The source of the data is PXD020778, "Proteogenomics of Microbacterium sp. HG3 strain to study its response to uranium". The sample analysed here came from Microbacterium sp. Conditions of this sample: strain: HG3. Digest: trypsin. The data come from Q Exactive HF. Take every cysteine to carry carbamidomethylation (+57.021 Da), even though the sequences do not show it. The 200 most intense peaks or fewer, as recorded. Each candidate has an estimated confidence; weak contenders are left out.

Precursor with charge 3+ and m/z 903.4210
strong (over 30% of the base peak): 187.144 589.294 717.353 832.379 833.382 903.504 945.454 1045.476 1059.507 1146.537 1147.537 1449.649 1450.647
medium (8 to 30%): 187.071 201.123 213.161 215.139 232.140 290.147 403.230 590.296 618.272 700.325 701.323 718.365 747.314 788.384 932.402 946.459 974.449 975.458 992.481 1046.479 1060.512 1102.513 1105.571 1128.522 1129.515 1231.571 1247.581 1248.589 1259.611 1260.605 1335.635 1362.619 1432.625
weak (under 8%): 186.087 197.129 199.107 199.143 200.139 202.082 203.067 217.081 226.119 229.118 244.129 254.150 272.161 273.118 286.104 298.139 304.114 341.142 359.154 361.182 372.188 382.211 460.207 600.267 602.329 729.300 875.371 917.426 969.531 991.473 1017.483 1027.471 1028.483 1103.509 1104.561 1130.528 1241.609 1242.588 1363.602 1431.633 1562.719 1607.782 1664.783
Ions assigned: y2 +DR (290.147), y3 +I (403.230), y5 +GE (589.294), y6 +Q (717.353), y7 +D (832.379), y8 +L (945.454), y9 +N (1059.507), y11 +TS (1247.581), y12 +D (1362.619), y13 +S (1449.649), b2 +DK (244.129), b3 +D (359.154), b4 +T (460.207), b6 +GT (618.272), b7 +E (747.314), b8 +Q (875.371), b9 +G (932.402), b10 +I (1045.476), b11 +T (1146.537), b12 +I (1259.611), b15 +SDT (1562.719), y2-NH3 (273.118), y6-NH3 (700.325), y13-H2O (1431.633), y13-NH3 (1432.625), b2-H2O (226.119), b3-H2O (341.142), b6-H2O (600.267), b7-H2O (729.300), b10-H2O (1027.471), b11-H2O (1128.522), b11-NH3 (1129.515), b12-H2O (1241.609), b12-NH3 (1242.588), a10 (1017.483), int QG (186.087), int GE (187.071), int IT-CO (187.144), int IT-H2O (197.129), int IS (201.123), int SN (202.082), int SD (203.067), int IT (215.139), int DT (217.081), int LD (229.118), int GIT-H2O (254.150), int GIT (272.161), int SDT-H2O (286.104), int SDT (304.114), y5 iso1 (590.296), y6-NH3 iso1 (701.323), y7 iso1 (833.382), y8 iso1 (946.459), b10-H2O iso1 (1028.483), b10 iso1 (1046.479), y9 iso1 (1060.512), b11-NH3 iso1 (1130.528), b11 iso1 (1147.537), y11 iso1 (1248.589), b12 iso1 (1260.605), y13 iso1 (1450.647)
Likeliest peptide: DKDTGTEQGITISDTSNLDQGEIDR (99%)
Calculated monoisotopic mass: 2707.2420 Da
Error: -0.3 ppm
Intensity explained: 79%
Bond coverage: 20 of 24
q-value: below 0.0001
Measured neutral mass: 2707.241 Da
Residues whose order the peaks leave open: D1-K2, G5-T6, G21-E22, D24-R25